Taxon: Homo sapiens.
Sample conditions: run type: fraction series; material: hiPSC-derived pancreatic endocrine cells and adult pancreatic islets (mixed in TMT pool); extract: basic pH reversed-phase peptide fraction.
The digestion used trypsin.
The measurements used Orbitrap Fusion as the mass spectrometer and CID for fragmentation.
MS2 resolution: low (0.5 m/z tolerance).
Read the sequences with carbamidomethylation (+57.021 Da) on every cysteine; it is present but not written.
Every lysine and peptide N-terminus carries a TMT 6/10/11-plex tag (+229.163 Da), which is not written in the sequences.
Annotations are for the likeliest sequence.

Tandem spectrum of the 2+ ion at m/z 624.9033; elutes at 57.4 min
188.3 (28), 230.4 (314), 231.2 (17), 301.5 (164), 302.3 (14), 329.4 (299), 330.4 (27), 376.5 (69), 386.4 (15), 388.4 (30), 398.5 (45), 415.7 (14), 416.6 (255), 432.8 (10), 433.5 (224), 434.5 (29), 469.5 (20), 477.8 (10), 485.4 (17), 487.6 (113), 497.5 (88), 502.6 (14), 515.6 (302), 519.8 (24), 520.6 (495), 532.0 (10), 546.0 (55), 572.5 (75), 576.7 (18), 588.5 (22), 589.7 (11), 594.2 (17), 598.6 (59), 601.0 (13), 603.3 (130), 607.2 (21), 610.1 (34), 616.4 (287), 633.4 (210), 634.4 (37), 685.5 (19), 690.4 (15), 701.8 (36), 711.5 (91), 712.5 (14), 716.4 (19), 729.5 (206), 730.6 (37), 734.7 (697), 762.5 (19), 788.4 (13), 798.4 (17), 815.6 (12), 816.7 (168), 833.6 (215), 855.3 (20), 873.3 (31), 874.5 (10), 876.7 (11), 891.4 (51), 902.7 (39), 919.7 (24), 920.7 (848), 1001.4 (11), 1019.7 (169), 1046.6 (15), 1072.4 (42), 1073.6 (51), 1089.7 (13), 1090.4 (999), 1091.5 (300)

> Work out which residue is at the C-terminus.
Lysine (K).

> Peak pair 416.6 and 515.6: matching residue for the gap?
The residue mass of valine (V) is 99.1, which matches the gap of 99.0.

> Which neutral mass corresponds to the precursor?
The expression (m/z − 1.00728) × 2 evaluates to 1247.792 Da.

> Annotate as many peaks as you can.
- 376.5: y1
- 433.5: y2
- 520.6: y3
- 633.4: y4
- 734.7: y5
- 833.6: y6
- 920.7: y7
- 329.4: b1
- 416.6: b2
- 515.6: b3
- 729.5: b5
- 816.7: b6
- 902.7: y7-18
- 398.5: b2-18
- 497.5: b3-18
- 598.6: b4-18
- 711.5: b5-18
- 301.5: a1
- 388.4: a2
- 487.6: a3
- 588.5: a4
- 701.8: a5
- 434.5: y2 iso1
- 634.4: y4 iso1
- 712.5: b5-18 iso1
- 730.6: b5 iso1

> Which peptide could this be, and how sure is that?
VSVTLSGK, 0.99

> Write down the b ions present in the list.
b1, b2, b3, b5 and b6.

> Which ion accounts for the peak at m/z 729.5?
At m/z 729.5 the ion is b5, which denotes the first 5 residues (VSVTL), charge 1+.

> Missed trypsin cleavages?
Zero missed sites.